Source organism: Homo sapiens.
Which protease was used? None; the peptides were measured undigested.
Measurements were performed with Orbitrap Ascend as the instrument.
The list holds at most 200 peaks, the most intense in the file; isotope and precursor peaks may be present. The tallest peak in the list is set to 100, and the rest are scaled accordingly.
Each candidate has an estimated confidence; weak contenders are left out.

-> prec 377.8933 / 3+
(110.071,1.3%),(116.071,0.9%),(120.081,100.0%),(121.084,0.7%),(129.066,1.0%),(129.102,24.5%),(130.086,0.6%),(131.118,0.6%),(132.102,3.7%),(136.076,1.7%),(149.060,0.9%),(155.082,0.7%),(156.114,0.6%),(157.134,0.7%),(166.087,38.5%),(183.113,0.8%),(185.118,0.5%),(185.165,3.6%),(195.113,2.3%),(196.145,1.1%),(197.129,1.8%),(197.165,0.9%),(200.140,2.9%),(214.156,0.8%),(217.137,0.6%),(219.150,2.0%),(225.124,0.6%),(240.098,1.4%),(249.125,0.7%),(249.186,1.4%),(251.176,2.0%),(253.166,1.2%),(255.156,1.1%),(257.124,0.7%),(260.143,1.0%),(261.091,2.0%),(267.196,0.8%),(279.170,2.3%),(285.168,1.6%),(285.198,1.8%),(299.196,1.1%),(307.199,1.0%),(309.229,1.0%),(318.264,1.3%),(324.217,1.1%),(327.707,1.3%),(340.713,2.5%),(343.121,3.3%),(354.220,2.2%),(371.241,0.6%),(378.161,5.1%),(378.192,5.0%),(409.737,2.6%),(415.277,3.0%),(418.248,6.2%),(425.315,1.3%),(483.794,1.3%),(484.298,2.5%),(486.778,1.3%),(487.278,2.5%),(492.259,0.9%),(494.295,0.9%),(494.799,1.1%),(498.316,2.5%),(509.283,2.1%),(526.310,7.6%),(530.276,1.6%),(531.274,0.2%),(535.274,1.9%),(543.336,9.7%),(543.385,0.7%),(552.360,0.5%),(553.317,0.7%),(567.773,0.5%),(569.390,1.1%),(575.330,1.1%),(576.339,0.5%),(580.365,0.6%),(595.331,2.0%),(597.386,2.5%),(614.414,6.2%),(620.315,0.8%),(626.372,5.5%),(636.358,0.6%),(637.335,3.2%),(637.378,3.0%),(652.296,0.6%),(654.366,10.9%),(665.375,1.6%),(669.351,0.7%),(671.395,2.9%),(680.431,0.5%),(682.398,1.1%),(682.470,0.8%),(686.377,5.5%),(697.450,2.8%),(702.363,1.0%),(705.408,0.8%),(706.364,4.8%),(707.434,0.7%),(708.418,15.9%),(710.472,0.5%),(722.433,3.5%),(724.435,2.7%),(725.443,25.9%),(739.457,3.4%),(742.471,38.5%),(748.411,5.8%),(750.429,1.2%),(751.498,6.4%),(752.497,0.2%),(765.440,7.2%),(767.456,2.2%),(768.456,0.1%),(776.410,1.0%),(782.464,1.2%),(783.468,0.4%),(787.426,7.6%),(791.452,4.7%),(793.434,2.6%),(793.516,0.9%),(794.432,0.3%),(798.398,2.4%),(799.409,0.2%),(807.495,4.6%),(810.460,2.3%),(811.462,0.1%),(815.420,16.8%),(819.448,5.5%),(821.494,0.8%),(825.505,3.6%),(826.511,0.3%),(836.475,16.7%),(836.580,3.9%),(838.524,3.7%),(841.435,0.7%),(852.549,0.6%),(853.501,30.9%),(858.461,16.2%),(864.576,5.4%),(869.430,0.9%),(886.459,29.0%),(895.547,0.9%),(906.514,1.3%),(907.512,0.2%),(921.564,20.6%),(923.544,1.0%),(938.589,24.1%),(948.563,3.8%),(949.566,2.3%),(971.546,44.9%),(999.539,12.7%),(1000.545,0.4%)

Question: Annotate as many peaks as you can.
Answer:
166.087 → y_1
279.170 → y_2
200.140 → b_2
484.298 → b_4
597.386 → b_5
299.196 → b_5 2+
725.443 → b_6
853.501 → b_7
483.794 → b_8 2+
183.113 → b_2-NH3
707.434 → b_6-H2O
708.418 → b_6-NH3
354.220 → b_6-H2O 2+
836.475 → b_7-NH3
418.248 → b_7-H2O 2+
569.390 → a_5
697.450 → a_6
825.505 → a_7
526.310 → int QRLQ
120.081 → immonium F
121.084 → immonium F iso1
826.511 → a_7 iso1

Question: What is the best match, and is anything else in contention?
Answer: AKQRLQQLF
Conf.: high